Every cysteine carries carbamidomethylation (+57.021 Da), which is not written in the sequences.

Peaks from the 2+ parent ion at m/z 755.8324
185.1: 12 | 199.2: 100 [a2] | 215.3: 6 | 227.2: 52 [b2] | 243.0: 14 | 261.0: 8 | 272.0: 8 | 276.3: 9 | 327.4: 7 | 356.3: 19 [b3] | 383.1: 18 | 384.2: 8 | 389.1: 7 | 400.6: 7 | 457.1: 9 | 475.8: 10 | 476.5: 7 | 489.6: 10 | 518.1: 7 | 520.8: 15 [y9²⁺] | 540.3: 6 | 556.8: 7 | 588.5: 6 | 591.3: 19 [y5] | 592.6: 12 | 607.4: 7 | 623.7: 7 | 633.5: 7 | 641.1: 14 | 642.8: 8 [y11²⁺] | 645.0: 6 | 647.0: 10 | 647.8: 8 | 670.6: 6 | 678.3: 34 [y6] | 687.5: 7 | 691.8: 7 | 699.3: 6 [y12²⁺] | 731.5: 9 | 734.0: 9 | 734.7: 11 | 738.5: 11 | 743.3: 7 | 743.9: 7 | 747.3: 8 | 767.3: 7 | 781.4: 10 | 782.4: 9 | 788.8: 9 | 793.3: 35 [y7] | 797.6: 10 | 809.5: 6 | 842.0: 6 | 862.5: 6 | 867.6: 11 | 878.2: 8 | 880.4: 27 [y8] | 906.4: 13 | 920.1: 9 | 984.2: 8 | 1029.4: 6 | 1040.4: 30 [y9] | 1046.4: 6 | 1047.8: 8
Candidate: IIEDCSN[Deamidated]SDETVK - firm, 98%
Calculated mass: 1509.6505 Da
Precursor mass error: -0.1 ppm
Backbone bonds with an ion: 8 of 12
Protein: Ubiquitin carboxyl-terminal hydrolase 9X (Usp9x, P70398)
Residues: 2289-2301
Protein's organism: Mus musculus
Observed mass: 1509.650 Da
Order not fixed by the main ion series: D9-K13

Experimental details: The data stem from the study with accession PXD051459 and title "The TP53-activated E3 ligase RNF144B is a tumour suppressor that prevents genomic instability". Source species: Mus musculus. The sample: material: oncogene-expressing (E1A, HRas G12V) mouse embryonic fibroblasts; genotype: Rnf144b knockdown (shRNA); medium: DMEM with 10% FBS. Enzyme used for proteolysis: trypsin. Instrument: Orbitrap Eclipse; fragmentation: HCD. The fragment scans are low resolution (about ±0.5 m/z).